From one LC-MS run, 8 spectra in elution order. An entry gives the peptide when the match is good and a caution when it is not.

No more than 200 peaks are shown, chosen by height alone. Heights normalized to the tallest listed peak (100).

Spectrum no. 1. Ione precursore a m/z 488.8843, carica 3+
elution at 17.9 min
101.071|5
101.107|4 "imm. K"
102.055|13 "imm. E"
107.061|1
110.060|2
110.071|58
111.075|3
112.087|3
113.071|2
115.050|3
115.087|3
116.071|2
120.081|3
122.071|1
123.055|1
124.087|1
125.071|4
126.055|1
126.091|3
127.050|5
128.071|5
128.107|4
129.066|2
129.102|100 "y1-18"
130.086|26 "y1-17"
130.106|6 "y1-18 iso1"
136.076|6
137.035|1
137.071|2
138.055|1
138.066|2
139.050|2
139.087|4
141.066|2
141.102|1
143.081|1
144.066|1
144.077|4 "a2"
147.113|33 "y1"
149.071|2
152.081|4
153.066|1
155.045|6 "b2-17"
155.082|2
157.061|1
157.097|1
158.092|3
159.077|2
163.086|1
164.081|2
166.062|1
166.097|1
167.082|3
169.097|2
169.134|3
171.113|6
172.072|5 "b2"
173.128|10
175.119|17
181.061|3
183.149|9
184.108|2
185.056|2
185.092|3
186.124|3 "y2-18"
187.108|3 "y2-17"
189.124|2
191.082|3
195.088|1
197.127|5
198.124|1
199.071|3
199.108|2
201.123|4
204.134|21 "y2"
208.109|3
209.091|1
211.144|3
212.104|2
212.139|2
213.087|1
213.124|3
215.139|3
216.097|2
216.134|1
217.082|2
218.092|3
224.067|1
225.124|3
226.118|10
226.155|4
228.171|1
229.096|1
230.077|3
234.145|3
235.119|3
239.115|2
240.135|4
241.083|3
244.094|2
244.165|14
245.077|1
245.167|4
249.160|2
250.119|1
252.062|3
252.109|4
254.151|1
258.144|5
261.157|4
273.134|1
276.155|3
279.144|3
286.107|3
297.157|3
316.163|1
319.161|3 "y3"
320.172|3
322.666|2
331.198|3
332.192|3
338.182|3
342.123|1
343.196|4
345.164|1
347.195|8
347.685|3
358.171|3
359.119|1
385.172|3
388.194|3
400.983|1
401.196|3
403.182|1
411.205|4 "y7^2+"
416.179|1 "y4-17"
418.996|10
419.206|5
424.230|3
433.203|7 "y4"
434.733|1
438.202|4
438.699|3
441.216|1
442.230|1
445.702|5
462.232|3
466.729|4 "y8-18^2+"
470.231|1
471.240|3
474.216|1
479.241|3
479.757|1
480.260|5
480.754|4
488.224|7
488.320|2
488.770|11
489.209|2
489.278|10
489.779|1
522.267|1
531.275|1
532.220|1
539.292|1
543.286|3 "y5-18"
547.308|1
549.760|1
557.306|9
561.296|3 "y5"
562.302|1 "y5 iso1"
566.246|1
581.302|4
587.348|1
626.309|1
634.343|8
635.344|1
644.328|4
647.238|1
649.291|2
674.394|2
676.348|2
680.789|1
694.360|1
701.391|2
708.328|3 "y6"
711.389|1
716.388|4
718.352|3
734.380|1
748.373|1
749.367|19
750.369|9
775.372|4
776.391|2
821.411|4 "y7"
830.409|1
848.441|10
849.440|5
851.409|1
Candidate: NGNNDELM(+15.99)KNDGK (confident, 99%)
Calculated monoisotopic mass: 1463.6311 Da
Bonds covered: 8 of 12
Protein match: Serine/threonine-protein kinase HAL5 (HAL5, P38970)
Location: 414-426

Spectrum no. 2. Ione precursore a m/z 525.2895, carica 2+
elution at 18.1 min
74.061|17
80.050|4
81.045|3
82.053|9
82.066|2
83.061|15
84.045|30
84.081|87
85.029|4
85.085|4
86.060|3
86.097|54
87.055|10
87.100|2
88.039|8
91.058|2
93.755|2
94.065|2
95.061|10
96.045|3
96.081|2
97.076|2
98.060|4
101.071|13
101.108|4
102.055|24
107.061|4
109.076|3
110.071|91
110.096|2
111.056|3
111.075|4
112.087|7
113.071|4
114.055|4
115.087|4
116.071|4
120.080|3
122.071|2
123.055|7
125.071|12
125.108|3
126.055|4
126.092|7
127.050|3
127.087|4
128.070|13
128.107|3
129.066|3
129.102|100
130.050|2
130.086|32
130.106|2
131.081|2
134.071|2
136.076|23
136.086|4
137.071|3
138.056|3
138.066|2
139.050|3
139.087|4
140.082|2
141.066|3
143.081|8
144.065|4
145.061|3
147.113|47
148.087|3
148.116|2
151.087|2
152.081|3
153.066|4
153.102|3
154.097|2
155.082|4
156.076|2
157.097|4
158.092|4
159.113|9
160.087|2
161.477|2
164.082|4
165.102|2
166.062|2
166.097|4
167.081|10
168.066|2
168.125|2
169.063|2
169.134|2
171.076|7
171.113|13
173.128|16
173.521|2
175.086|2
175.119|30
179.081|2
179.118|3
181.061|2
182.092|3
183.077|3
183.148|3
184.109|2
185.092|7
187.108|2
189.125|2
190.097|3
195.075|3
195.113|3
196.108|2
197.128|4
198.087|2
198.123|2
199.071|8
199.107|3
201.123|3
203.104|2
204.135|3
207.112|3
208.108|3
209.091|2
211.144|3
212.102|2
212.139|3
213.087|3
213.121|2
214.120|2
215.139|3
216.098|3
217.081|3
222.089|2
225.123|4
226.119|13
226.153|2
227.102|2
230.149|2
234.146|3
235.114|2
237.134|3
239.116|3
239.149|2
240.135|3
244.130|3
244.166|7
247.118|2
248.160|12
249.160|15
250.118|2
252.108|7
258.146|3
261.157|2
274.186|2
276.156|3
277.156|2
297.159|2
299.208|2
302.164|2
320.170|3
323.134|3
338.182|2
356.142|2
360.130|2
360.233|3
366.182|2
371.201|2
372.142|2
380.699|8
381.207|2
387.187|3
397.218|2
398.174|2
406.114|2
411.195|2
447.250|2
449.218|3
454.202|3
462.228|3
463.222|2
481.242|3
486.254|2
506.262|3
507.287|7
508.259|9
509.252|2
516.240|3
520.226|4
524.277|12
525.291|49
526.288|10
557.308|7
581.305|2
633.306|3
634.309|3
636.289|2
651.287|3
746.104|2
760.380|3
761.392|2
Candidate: no peptide assigned

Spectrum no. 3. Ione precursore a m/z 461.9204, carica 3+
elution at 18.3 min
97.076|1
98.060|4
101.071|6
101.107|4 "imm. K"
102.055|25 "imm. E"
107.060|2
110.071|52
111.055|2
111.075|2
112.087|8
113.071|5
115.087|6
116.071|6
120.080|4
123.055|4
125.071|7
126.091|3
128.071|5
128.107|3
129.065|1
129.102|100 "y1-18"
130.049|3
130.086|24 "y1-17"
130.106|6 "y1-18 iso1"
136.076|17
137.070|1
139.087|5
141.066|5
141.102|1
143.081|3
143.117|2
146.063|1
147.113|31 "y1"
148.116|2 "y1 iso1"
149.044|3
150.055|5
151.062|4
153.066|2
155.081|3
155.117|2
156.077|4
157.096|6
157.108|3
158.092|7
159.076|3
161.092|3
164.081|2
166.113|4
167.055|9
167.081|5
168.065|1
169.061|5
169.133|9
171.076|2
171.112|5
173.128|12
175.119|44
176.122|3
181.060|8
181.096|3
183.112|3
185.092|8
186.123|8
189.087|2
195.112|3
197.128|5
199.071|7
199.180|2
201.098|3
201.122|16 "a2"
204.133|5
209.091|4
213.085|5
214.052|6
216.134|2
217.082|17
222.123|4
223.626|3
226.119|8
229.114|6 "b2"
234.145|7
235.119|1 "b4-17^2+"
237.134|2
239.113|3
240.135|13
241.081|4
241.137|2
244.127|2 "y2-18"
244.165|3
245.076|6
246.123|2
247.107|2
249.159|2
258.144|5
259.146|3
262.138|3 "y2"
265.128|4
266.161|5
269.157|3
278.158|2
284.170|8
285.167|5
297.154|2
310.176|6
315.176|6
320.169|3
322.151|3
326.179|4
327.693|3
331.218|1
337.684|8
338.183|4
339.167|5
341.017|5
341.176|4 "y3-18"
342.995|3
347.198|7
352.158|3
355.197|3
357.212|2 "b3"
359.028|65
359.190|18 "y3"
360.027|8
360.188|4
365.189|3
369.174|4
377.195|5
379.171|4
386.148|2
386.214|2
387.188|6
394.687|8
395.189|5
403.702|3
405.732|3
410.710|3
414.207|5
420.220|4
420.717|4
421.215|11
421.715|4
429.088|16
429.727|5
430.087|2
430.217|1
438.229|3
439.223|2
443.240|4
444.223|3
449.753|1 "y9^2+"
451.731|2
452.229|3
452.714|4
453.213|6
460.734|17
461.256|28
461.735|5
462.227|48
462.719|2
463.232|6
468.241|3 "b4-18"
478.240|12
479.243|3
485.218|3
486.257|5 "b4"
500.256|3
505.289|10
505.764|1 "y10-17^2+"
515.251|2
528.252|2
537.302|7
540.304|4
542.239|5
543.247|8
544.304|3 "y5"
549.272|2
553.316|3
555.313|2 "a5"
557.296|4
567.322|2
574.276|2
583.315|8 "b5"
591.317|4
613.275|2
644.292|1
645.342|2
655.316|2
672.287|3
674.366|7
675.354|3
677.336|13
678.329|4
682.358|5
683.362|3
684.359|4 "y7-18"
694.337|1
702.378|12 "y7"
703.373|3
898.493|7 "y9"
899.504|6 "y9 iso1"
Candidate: VEKEPVGTGKPDK (leaning, 75%)

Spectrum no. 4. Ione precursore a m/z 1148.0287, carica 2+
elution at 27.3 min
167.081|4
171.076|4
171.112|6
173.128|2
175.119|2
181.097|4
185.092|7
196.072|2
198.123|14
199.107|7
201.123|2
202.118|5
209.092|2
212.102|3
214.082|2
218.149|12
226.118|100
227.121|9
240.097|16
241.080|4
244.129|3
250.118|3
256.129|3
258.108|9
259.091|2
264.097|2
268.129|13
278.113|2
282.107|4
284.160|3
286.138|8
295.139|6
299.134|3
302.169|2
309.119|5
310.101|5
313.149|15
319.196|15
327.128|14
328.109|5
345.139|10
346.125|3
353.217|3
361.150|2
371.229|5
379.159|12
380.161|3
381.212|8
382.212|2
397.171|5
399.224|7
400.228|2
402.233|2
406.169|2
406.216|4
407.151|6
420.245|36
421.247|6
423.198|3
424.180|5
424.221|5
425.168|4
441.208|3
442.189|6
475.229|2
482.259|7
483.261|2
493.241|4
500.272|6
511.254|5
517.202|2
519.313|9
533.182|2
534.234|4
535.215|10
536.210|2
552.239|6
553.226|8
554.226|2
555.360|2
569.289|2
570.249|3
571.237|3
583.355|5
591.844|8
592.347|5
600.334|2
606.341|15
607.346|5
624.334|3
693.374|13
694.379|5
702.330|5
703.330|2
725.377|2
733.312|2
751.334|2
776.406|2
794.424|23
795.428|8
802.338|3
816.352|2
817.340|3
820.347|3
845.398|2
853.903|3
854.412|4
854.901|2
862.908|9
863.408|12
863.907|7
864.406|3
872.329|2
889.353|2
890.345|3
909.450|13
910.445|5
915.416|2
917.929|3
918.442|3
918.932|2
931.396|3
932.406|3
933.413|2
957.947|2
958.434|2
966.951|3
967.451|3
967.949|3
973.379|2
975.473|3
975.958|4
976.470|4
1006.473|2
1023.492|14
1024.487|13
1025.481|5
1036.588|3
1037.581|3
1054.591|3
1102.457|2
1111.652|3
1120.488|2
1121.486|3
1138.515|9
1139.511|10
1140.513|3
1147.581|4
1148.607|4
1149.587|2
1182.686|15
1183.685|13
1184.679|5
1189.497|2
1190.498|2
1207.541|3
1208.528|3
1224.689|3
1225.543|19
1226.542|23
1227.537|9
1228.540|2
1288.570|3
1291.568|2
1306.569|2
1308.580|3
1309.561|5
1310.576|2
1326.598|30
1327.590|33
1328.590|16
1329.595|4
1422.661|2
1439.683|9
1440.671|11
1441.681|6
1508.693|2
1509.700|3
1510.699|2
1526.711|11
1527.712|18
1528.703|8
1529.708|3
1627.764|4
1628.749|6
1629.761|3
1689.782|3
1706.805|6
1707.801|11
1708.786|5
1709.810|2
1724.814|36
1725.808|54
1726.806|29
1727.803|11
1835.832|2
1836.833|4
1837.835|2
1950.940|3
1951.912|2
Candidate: unknown

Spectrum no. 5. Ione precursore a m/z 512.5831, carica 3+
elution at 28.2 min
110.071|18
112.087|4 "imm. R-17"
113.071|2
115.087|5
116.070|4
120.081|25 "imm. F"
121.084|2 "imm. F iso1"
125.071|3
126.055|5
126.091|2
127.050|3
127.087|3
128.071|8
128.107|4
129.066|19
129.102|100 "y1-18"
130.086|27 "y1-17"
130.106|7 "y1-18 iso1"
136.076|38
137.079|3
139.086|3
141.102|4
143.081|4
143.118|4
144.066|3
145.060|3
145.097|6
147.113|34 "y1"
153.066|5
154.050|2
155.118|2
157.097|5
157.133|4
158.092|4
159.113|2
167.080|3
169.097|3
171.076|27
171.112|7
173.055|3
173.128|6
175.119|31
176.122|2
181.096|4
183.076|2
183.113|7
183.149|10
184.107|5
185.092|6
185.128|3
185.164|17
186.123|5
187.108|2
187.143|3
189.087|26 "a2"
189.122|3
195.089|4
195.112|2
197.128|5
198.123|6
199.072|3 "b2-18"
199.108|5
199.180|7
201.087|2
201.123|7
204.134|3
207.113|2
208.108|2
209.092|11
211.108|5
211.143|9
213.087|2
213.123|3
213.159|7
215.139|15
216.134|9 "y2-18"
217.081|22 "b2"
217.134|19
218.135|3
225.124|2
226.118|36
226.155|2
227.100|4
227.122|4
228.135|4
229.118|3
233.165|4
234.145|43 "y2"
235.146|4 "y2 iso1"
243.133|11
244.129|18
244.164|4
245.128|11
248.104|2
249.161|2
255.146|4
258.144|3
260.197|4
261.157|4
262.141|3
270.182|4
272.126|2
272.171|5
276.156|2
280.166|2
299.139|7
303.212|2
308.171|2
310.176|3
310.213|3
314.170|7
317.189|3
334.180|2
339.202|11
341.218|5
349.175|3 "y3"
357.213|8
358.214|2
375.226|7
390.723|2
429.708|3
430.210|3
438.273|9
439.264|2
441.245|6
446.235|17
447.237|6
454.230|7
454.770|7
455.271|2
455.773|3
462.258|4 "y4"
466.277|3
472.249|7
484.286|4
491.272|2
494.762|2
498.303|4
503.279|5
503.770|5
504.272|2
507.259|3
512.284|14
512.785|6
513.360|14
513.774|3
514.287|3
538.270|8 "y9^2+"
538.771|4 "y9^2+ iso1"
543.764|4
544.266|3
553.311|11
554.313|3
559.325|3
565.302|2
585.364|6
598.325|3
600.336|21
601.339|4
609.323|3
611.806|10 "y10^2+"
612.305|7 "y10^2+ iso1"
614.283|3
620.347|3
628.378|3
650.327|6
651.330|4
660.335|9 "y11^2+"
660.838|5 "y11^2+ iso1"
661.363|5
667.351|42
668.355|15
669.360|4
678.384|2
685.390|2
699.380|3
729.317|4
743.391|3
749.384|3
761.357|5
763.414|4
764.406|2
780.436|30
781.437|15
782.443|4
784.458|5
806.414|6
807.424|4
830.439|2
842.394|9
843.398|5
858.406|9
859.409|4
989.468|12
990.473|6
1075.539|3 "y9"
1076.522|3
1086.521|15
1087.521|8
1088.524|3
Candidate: TDPFLNRDDLDSK (fairly confident, 95%)
Calculated monoisotopic mass: 1534.7264 Da
Bonds covered: 7 of 12
Protein match: F-box protein YLR352W (YLR352W, Q06479)
Location: 503-515

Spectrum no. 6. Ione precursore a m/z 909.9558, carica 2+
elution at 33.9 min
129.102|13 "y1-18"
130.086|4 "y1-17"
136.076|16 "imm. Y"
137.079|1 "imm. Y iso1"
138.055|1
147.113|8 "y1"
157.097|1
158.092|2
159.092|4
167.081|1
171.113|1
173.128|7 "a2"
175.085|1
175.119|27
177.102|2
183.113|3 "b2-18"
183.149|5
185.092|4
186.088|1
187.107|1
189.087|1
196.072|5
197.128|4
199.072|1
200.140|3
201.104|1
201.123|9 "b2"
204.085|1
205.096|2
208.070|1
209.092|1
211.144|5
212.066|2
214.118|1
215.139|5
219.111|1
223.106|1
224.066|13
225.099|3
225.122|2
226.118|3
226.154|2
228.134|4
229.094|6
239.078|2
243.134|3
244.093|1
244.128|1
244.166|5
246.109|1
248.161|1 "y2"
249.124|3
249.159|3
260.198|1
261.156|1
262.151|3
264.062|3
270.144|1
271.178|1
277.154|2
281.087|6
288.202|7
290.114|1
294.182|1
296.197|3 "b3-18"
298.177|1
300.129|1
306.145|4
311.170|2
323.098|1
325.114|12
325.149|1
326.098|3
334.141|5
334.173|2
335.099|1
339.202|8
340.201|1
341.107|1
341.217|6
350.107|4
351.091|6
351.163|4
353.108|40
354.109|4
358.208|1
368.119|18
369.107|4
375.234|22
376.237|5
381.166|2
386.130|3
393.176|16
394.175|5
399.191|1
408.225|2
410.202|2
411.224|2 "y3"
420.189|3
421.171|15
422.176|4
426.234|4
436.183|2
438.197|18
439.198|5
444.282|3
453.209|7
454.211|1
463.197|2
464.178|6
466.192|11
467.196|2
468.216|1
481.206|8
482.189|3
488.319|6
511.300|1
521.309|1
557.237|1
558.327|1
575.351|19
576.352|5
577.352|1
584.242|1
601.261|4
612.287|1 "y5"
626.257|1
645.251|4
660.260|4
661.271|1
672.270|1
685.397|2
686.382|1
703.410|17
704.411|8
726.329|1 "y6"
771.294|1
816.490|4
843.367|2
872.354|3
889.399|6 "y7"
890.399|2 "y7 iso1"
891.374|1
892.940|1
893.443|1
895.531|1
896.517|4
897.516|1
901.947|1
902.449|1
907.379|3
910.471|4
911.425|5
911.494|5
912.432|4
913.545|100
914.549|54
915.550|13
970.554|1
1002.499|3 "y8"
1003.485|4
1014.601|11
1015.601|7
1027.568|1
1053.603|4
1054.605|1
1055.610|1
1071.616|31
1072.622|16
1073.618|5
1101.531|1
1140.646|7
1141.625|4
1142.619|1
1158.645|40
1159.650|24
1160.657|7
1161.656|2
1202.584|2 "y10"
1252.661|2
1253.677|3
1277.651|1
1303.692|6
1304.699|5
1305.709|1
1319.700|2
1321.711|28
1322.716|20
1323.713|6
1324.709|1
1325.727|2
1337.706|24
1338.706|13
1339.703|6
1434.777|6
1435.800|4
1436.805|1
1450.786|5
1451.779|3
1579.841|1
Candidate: ISLSSESILYNNSYTK (doubtful, 35%)

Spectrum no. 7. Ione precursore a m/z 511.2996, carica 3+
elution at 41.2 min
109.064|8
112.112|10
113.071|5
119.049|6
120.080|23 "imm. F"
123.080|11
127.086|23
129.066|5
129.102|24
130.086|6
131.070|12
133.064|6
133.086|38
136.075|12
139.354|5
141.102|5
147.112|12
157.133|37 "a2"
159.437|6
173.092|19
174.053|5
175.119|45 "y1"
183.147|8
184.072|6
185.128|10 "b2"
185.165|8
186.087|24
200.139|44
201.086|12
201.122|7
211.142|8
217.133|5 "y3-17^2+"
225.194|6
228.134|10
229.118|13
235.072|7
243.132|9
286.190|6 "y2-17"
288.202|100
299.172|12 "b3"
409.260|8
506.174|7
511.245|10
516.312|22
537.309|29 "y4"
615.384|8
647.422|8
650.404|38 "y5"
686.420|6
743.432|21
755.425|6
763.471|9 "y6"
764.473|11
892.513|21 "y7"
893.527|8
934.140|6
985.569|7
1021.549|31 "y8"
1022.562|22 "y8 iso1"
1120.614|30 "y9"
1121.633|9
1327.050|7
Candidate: IANIVEEIISFKR (confident, 99%)
Calculated monoisotopic mass: 1530.8770 Da
Bonds covered: 9 of 12
Protein match: Cell division control protein 25 (CDC25, P04821)
Location: 1492-1504

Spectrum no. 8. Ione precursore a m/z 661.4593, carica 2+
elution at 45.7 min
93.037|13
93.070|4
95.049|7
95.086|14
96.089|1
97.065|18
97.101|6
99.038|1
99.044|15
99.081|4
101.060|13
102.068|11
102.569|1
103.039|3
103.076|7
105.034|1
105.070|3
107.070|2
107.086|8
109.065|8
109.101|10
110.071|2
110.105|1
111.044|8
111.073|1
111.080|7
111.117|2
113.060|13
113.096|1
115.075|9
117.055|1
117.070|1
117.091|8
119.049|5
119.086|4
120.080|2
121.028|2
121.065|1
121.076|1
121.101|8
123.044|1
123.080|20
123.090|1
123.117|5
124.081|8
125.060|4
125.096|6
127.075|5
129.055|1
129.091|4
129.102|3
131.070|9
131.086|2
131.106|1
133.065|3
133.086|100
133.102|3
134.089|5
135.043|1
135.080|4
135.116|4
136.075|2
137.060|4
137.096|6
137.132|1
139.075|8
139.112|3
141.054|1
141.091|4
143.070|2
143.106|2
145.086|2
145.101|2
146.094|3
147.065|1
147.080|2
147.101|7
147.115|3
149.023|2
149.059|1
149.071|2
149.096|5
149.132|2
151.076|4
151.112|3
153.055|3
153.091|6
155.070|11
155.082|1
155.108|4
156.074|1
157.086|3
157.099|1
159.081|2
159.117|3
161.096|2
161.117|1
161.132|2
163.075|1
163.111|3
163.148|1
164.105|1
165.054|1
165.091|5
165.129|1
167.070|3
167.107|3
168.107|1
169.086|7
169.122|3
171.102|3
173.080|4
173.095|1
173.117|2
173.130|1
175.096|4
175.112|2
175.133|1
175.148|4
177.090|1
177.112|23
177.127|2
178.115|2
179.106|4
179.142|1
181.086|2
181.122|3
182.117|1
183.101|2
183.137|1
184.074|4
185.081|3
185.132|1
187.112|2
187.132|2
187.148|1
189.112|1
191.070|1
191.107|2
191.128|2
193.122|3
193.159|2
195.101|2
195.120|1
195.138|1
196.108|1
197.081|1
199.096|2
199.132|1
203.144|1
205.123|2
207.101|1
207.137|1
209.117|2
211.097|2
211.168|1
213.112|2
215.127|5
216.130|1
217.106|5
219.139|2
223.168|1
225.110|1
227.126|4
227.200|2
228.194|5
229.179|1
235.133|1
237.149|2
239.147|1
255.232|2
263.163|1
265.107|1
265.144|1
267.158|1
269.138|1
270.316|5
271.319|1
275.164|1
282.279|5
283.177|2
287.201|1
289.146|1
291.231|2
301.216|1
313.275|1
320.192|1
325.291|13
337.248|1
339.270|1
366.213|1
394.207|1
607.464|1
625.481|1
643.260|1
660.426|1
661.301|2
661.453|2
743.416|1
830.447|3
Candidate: no reliable match

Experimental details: Sample origin: Saccharomyces cerevisiae. Peptides analysed by nano-LC-MS/MS with HCD on an Orbitrap (Q Exactive). The sample: material: purified Dot1p protein (gel band). Digest: trypsin. For these measurements the instrument was Q Exactive HF.